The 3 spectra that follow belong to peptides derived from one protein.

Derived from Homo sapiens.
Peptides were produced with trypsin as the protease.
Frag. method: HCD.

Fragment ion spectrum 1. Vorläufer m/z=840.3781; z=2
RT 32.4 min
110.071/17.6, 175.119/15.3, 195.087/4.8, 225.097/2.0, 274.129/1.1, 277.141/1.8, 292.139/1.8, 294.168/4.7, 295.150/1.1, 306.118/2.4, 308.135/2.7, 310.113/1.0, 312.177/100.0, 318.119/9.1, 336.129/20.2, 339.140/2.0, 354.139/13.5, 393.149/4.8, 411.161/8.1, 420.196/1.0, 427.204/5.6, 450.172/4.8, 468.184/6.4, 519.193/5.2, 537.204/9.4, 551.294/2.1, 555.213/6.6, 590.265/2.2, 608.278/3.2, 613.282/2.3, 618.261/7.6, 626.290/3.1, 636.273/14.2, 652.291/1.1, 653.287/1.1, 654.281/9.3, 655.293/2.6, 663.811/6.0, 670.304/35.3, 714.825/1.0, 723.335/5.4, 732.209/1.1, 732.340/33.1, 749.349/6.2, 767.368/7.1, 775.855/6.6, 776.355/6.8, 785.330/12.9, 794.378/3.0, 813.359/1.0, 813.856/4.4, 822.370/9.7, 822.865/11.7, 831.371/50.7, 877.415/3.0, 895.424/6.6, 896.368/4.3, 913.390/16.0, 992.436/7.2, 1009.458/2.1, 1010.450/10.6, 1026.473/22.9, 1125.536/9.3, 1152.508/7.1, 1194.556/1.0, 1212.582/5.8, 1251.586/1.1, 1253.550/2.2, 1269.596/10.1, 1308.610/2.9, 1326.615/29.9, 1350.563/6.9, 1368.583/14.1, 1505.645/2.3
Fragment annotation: 175.119 (y(1)), 312.177 (y(2)), 427.204 (y(3)), 613.282 (y(4)), 670.304 (y(5)), 785.330 (y(6)), 913.390 (y(7)), 1026.473 (y(8)), 1125.536 (y(9)), 1212.582 (y(10)), 1269.596 (y(11)), 1326.615 (y(12)), 663.811 (y(12)^2+), 732.340 (y(13)^2+), 775.855 (y(14)^2+), 354.139 (b(3)), 411.161 (b(4)), 468.184 (b(5)), 555.213 (b(6)), 654.281 (b(7)), 767.368 (b(8)), 895.424 (b(9)), 1010.450 (b(10)), 1253.550 (b(12)), 1368.583 (b(13)), 1505.645 (b(14)), 294.168 (y(2)-H2O), 295.150 (y(2)-NH3), 652.291 (y(5)-H2O), 896.368 (y(7)-NH3), 1194.556 (y(10)-H2O), 1251.586 (y(11)-H2O), 626.290 (y(11)-H2O^2+), 1308.610 (y(12)-H2O), 655.293 (y(12)-NH3^2+), 723.335 (y(13)-H2O^2+), 336.129 (b(3)-H2O), 393.149 (b(4)-H2O), 450.172 (b(5)-H2O), 537.204 (b(6)-H2O), 636.273 (b(7)-H2O), 749.349 (b(8)-H2O), 877.415 (b(9)-H2O), 992.436 (b(10)-H2O), 1350.563 (b(13)-H2O), 831.371 (p-H2O^2+), 195.087 (HG internal), 225.097 (SH internal), 339.140 (SHGG internal), 110.071 (immonium H), 776.355 (y(14)^2+ isotope)
Interpretation: ESHGGSVLQDGWDHR
P(correct): 0.99

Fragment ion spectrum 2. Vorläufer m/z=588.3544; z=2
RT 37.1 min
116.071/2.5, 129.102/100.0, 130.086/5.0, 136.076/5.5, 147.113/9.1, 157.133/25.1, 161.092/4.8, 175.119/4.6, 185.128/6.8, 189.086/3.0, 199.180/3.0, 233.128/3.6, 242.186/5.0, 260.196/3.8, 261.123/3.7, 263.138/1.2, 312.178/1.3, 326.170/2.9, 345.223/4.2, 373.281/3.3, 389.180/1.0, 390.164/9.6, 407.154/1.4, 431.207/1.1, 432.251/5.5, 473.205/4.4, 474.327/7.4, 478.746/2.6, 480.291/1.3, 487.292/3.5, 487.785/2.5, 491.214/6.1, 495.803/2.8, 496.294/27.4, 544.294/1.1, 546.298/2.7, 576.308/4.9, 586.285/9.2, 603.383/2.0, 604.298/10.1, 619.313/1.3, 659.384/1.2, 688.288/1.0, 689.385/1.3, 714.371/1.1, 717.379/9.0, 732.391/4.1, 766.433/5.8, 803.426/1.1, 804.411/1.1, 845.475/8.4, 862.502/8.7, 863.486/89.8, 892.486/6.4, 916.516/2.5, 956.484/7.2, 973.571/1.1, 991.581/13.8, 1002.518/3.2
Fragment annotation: 147.113 (y(1)), 260.196 (y(2)), 373.281 (y(3)), 474.327 (y(4)), 766.433 (y(6)), 863.486 (y(7)), 432.251 (y(7)^2+), 991.581 (y(8)), 496.294 (y(8)^2+), 185.128 (b(2)), 803.426 (b(7)), 916.516 (b(8)), 129.102 (y(1)-H2O), 130.086 (y(1)-NH3), 242.186 (y(2)-H2O), 845.475 (y(7)-H2O), 973.571 (y(8)-H2O), 487.292 (y(8)-H2O^2+), 487.785 (y(8)-NH3^2+), 157.133 (a(2)), 233.128 (PY-CO internal), 261.123 (PY internal), 390.164 (PYQ(deam) internal), 491.214 (PYQ(deam)T internal), 604.298 (PYQ(deam)TL internal), 717.379 (PYQ(deam)TLI internal), 136.076 (immonium Y)
Interpretation: AIKPYQ(deam)TLIK
P(correct): 0.99

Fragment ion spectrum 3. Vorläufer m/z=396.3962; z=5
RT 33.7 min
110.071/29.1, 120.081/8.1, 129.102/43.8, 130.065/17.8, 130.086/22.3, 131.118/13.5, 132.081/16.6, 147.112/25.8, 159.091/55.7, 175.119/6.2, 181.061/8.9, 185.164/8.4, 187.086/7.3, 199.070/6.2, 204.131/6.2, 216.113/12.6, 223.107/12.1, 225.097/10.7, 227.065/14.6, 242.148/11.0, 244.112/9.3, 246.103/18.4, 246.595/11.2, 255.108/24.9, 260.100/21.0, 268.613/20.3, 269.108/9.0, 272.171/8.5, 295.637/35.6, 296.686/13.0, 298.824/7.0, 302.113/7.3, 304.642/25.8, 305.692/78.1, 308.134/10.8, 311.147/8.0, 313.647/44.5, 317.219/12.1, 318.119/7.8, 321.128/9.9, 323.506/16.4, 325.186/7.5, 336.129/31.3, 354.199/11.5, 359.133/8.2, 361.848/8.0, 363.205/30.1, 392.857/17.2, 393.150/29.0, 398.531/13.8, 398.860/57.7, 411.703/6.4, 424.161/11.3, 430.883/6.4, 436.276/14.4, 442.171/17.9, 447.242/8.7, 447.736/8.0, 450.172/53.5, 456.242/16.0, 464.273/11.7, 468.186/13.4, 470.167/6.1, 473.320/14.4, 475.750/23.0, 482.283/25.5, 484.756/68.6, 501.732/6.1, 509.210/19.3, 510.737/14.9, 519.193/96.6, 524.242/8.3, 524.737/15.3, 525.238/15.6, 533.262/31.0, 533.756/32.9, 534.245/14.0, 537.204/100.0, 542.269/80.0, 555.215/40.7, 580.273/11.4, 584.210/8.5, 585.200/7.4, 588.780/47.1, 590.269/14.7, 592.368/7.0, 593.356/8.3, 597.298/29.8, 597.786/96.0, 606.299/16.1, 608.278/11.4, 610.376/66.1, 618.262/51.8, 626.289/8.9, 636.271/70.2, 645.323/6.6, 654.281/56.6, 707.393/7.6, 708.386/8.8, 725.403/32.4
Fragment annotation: 147.112 (y(1)), 317.219 (y(3)), 473.320 (y(4)), 610.376 (y(5)), 305.692 (y(5)^2+), 204.131 (y(5)^3+), 725.403 (y(6)), 363.205 (y(6)^2+), 456.242 (y(7)^2+), 484.756 (y(8)^2+), 323.506 (y(8)^3+), 542.269 (y(9)^2+), 361.848 (y(9)^3+), 606.299 (y(10)^2+), 468.186 (b(5)), 555.215 (b(6)), 654.281 (b(7)), 534.245 (b(11)^2+), 129.102 (y(1)-H2O), 130.086 (y(1)-NH3), 593.356 (y(5)-NH3), 707.393 (y(6)-H2O), 354.199 (y(6)-H2O^2+), 447.242 (y(7)-H2O^2+), 447.736 (y(7)-NH3^2+), 475.750 (y(8)-H2O^2+), 533.262 (y(9)-H2O^2+), 533.756 (y(9)-NH3^2+), 597.298 (y(10)-H2O^2+), 597.786 (y(10)-NH3^2+), 199.070 (b(2)-H2O), 336.129 (b(3)-H2O), 393.150 (b(4)-H2O), 450.172 (b(5)-H2O), 537.204 (b(6)-H2O), 269.108 (b(6)-H2O^2+), 636.271 (b(7)-H2O), 525.238 (b(11)-H2O^2+), 626.289 (a(7)), 225.097 (SH internal), 242.148 (LQ internal), 302.113 (WD internal), 359.133 (DGW internal), 464.273 (HRGL internal), 110.071 (immonium H), 159.091 (immonium W)
Interpretation: ESHGGSVLQDGWDHRGLK
P(correct): 0.99

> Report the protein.
Lysozyme g-like protein 2 (LYG2, Q86SG7).

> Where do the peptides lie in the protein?
AIKPYQTLIK (76-85), ESHGGSVLQDGWDHR (105-119), ESHGGSVLQDGWDHRGLK (105-122).

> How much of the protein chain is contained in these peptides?
Covered residues: 28/212 (13%).